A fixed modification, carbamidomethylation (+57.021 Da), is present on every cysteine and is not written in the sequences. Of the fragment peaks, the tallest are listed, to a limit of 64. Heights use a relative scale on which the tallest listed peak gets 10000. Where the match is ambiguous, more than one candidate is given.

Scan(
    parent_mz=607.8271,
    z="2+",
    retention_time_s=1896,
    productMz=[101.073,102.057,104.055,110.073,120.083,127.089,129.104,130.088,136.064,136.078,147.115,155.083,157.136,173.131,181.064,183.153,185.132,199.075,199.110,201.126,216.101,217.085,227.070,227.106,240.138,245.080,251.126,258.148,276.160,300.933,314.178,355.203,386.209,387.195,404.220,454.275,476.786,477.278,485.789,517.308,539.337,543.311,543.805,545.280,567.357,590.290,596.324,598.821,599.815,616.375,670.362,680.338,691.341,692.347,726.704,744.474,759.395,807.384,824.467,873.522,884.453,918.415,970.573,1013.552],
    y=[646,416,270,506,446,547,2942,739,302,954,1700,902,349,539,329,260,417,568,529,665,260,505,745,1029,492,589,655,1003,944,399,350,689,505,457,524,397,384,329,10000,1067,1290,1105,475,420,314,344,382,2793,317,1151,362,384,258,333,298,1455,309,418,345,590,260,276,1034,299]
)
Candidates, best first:
  EDPEKVIQEK - 99%
Chemical formula: C52H87N13O20; Mass error: +17.0 ppm; Matched intensity: 67%; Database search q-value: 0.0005; Termini: one end was not made by the enzyme
Ions assigned:
101.073 → Q immonium
102.057 → a1
129.104 → y1-H2O
130.088 → y1-NH3
147.115 → y1
199.110 → PE-CO internal
217.085 → a2
227.070 → b2-H2O
227.106 → PE internal
245.080 → b2
258.148 → y2-H2O
276.160 → y2
355.203 → PEK internal
386.209 → y3-H2O
387.195 → y3-NH3
404.220 → y3
454.275 → PEKV internal
476.786 → y8-H2O++
477.278 → y8-NH3++
485.789 → y8++
517.308 → y4
567.357 → PEKVI internal
598.821 → precursor-H2O++
616.375 → y5
680.338 → b6-H2O
744.474 → y6
873.522 → y7
970.573 → y8

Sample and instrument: Conditions of this sample: material: bacterial cells; medium: meat simulation medium; time: exponential growth phase. Proteolysis was carried out with trypsin. Instrument: Q Exactive HF-X; fragmentation: HCD.